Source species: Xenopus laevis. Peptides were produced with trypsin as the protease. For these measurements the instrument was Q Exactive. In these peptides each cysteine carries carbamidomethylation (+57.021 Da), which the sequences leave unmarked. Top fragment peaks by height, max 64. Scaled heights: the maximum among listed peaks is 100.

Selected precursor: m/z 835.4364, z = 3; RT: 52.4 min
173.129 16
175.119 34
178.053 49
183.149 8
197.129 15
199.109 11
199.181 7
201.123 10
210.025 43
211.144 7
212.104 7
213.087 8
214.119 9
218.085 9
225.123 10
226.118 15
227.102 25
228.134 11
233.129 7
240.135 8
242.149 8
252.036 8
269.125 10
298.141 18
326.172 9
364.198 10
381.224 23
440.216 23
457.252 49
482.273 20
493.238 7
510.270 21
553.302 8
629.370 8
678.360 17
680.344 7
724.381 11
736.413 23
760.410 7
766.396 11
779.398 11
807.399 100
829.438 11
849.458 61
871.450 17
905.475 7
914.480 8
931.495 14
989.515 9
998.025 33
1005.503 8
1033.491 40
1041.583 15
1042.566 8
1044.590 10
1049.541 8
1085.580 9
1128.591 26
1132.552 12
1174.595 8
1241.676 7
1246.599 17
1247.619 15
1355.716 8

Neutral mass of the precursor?
By the relation M = (m/z − 1.00728) × 3, M is 2503.287 Da.

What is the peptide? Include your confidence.
- [-17.0265]-QLREPAEPEVNLSGLFQRPQGR 0.99

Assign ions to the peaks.
mz,ion
807.40,b7
849.46,y15++
457.25,y4
1033.49,b9
175.12,y1
998.03,y18++
1128.59,y10-NH3
227.10,internal-EP
736.41,y13++
440.22,internal-PEVN
381.22,b3
510.27,b4
482.27,a4
298.14,internal-EPA
678.36,b6
871.45,y7-NH3
1246.60,b11
173.13,internal-LS-CO
197.13,a2
226.12,internal-PQ
1132.55,b10
829.44,precursor-H2O+++
724.38,y6-NH3
199.11,internal-EP-CO
228.13,internal-NL
225.12,b2
201.12,internal-LS
364.20,b3-NH3
214.12,internal-VN
326.17,internal-PEV
989.52,y18-NH3++
1355.72,y12-NH3
1005.50,a9
553.30,internal-PEVNL
493.24,b4-NH3
905.48,y16-NH3++
1241.68,y11-NH3
680.34,b12++

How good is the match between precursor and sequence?
-2.3 ppm, based on a calculated m/z of 835.4383.